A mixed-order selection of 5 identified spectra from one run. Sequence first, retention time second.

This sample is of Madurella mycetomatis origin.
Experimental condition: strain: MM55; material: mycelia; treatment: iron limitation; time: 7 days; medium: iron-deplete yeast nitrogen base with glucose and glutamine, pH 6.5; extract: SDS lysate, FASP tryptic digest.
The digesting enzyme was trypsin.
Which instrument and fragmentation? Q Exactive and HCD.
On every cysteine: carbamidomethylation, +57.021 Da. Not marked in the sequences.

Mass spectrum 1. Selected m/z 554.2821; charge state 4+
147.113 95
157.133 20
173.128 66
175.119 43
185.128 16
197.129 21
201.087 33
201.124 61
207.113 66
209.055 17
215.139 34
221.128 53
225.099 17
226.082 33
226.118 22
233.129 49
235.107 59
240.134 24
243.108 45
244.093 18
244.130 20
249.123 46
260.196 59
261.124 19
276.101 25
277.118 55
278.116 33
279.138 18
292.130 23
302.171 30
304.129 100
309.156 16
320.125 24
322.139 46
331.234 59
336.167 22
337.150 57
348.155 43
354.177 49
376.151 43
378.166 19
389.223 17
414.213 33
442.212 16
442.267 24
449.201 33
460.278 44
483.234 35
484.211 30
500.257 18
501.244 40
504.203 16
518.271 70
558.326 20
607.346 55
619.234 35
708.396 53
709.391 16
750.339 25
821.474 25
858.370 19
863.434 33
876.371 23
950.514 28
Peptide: NQKFPYDQDKEITFEAIK
Match probability: 99%
Ions assigned:
147.113	y1
225.099	b2-18
226.082	b2-17
243.108	b2
260.196	y2
331.234	y3
348.155	int. FEA
354.177	b3-17
376.151	int. PYD
378.166	int. TFE
442.267	y4-18
449.201	int. TFEA
460.278	y4
500.257	b4-18
501.244	b4-17
518.271	b4
607.346	y5
619.234	int. PYDQD
708.396	y6
821.474	y7
950.514	y8
RT: 41.1 min

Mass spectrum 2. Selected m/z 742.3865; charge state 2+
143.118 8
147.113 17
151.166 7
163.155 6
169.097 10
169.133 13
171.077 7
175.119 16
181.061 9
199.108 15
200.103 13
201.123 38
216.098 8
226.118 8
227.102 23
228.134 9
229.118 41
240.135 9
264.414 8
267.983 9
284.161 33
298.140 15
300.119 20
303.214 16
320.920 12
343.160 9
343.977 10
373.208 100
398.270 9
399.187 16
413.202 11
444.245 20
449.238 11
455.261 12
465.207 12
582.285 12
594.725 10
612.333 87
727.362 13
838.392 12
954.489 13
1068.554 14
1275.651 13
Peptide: VESTLVQDPAAPEK
Match probability: 99%
Ions assigned:
147.113	y1
169.097	int. PA
199.108	int. PE-28
201.123	a2
227.102	int. PE
228.134	int. VQ
229.118	b2
240.135	int. PAA
298.140	b3-18
343.160	int. VQD
373.208	y3
399.187	b4-18
444.245	y4
612.333	y6
727.362	y7
838.392	y8-17
954.489	y9
RT: 28.4 min

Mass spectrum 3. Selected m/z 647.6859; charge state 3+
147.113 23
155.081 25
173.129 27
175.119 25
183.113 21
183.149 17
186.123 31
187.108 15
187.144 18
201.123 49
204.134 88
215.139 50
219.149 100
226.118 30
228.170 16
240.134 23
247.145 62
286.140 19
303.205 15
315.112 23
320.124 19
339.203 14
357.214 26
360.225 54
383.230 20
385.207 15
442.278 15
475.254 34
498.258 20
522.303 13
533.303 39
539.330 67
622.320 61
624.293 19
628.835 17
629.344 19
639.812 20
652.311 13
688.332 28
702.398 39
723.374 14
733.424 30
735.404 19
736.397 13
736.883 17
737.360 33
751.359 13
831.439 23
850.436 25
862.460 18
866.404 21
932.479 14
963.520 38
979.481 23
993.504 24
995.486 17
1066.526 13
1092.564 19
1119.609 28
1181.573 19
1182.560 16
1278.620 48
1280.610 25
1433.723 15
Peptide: VKEITGGHGVDLIFDGVGK
Match probability: 99%
Ions assigned:
147.113	y1
186.123	y2-18
187.108	y2-17
204.134	y2
228.170	b2
303.205	y3
320.124	int. FDG
339.203	b3-18
357.214	b3
360.225	y4
385.207	int. GVDL
475.254	y5
622.320	y6
628.835	y12(2+)
735.404	y7
963.520	y9
1119.609	y11
RT: 44.1 min

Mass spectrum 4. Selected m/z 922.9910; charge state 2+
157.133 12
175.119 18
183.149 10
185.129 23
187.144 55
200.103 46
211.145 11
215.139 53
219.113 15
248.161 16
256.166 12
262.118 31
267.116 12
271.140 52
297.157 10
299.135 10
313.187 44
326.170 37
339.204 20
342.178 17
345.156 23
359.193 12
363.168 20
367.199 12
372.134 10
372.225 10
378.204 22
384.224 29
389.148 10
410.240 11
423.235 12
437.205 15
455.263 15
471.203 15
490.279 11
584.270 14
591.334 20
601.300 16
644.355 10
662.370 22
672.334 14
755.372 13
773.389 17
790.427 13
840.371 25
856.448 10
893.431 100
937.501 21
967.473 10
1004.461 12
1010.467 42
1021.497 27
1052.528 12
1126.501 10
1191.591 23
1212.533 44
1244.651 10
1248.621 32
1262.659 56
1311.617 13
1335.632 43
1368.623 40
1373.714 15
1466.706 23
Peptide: LAQAAQPLDFQATLETK
Match probability: 99%
Ions assigned:
157.133	a2
185.129	b2
248.161	y2
271.140	int. AQA
297.157	int. AQP
313.187	b3
326.170	int. PLD
339.204	int. QPL
342.178	int. AQAA
359.193	y3-18
367.199	b4-17
384.224	b4
410.240	int. AQPL
455.263	b5
591.334	y5
601.300	int. PLDFQ
644.355	y6-18
662.370	y6
672.334	int. PLDFQA
790.427	y7
937.501	y8
1052.528	y9
1244.651	y11-18
1262.659	y11
1373.714	y12-17
RT: 55.6 min

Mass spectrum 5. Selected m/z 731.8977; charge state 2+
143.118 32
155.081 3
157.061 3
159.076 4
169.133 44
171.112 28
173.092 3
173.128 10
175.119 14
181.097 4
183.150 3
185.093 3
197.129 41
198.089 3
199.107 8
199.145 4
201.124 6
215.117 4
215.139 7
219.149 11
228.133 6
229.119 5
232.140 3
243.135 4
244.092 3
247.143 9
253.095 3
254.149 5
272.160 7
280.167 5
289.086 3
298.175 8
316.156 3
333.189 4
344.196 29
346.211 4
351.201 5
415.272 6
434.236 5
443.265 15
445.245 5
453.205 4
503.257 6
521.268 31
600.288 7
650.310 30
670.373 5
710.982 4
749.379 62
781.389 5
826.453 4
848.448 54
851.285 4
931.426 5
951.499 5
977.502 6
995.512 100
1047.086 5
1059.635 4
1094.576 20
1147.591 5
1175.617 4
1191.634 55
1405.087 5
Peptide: GITPVFVVESTTGR
Match probability: 99%
Ions assigned:
143.118	a2
159.076	int. TG
169.133	int. PV-28
171.112	b2
175.119	y1
181.097	int. TP-18
197.129	int. PV
199.107	int. TP
199.145	int. VV
201.124	int. VE-28
215.117	y2-17
215.139	int. IT
219.149	int. VF-28
229.119	int. VE
232.140	y2
247.143	int. VF
254.149	b3-18
272.160	b3
280.167	int. TPV-18
298.175	int. TPV
333.189	y3
344.196	int. PVF
346.211	int. VFV
351.201	b4-18
434.236	y4
443.265	int. PVFV
445.245	int. TPVF
503.257	y5-18
521.268	y5
650.310	y6
749.379	y7
848.448	y8
977.502	y9-18
995.512	y9
1094.576	y10
1191.634	y11
RT: 56.0 min